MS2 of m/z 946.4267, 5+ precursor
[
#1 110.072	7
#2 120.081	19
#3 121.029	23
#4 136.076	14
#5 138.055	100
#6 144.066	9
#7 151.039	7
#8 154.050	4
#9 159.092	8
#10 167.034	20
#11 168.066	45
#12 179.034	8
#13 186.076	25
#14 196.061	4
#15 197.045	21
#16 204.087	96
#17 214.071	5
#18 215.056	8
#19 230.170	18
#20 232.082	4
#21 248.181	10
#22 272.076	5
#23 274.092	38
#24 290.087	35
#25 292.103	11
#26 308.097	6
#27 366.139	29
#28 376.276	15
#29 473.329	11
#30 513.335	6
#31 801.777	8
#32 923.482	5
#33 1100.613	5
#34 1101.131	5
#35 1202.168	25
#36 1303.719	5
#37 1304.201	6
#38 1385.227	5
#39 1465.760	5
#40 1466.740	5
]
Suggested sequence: unassigned
Observed mass: 4727.097 Da

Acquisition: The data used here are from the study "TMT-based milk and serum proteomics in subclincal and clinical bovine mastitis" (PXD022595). Species sampled: Bos taurus. Sample conditions: material: serum. The digesting enzyme was trypsin. Acquisition was done on Q Exactive.